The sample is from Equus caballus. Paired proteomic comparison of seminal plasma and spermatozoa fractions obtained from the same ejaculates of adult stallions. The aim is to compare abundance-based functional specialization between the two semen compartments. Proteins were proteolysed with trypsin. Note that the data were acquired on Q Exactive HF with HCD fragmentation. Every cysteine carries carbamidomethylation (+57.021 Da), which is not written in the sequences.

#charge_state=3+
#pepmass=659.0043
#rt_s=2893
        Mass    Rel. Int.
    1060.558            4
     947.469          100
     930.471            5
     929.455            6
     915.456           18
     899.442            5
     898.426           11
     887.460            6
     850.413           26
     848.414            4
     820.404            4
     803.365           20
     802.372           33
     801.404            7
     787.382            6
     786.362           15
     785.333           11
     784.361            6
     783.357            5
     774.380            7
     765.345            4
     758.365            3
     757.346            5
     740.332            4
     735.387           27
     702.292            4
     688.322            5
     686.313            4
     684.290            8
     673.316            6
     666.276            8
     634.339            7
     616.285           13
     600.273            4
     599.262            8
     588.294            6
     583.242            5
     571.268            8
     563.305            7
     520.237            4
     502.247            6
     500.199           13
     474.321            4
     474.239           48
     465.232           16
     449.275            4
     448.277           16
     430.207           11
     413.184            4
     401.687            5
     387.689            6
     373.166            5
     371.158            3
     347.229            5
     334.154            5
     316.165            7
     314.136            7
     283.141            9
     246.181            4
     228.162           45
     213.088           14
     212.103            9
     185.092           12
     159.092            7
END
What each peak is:
- 246.181: y2 +VK
- 347.229: y3 +T
- 448.277: y4 +T
- 563.305: y5 +D
- 634.339: y6 +A
- 735.387: y7 +T
- 850.413: y8 +D
- 947.469: y9 +P
- 474.239: y9 2+
- 1060.558: y10 +I
- 212.103: b2 +NP
- 283.141: b3 +A
- 430.207: b4 +F
- 616.285: b5 +W
- 802.372: b6 +W
- 915.456: b7 +L
- 929.455: y9-H2O
- 465.232: y9-H2O 2+
- 413.184: b4-NH3
- 599.262: b5-NH3
- 784.361: b6-H2O
- 785.333: b6-NH3
- 898.426: b7-NH3
- 588.294: a5
- 887.460: a7
- 185.092: PD-CO internal
- 213.088: PD internal
- 314.136: PDT internal
- 316.165: PAF internal
- 334.154: FW internal
- 373.166: WW internal
- 500.199: PDTAD internal
- 502.247: PAFW internal
- 520.237: FWW internal
- 688.322: PAFWW internal
- 801.404: PAFWWL internal
- 159.092: immonium W
Proposed peptide: NPAFWWLIPDTADTTVK - 0.99
Molecular formula: C94H135N21O26
Matched intensity: 72%
Bonds covered: 14 of 16
Stretches of unproven order: N1-P2, V16-K17